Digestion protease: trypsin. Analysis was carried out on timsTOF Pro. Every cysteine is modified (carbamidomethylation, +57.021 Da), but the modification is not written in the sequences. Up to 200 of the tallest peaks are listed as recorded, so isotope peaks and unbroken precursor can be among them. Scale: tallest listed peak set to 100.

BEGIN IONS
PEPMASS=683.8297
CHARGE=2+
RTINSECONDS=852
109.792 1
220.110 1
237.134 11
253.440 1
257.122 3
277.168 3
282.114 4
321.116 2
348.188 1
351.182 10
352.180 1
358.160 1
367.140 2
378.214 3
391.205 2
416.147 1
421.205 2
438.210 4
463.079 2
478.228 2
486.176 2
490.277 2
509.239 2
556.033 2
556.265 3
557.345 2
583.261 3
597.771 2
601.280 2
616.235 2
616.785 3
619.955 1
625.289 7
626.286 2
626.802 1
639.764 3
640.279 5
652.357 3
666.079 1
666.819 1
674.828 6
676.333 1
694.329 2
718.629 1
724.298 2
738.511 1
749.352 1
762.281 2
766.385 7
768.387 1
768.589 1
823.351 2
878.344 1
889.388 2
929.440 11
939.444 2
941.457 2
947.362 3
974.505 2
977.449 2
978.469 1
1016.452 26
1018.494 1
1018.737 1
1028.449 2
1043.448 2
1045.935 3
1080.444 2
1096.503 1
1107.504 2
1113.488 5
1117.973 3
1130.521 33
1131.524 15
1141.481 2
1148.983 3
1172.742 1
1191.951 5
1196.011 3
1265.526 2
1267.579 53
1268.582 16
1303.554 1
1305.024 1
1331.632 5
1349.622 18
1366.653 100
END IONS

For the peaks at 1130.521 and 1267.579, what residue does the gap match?
Difference 137.058, in line with histidine (H) (residue mass 137.059).

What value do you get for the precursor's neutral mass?
Multiplying (m/z − 1.00728) by 2 gives a neutral mass of 1365.645 Da.

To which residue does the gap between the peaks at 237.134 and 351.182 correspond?
Measured gap 114.048 versus residue mass 114.043: a match to asparagine (N).

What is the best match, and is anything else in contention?
VHNSYNYVNTR
Estimated probability: 99%

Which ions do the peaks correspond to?
766.39 (y6), 929.44 (y7 +Y), 1130.52 (y9 +NS), 1267.58 (y10 +H), 237.13 (b2 +VH), 351.18 (b3 +N), 438.21 (b4 +S), 601.28 (b5 +Y), 358.16 (b6^2+ +N), 977.45 (b8 +YV), 749.35 (y6-NH3), 1113.49 (y9-NH3), 625.29 (y10-H2O^2+), 583.26 (b5-H2O), 674.83 (p-H2O^2+), 1366.65 (p), 478.23 (YVNT internal), 1131.52 (y9 M+1), 1268.58 (y10 M+1)

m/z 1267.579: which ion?
The identity of the m/z 1267.579 peak is y10: the last 10 residues (HNSYNYVNTR), charge 1+.

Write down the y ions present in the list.
y6, y7, y9 and y10.

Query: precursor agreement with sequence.
Calc. m/z 683.8286, error +1.7 ppm.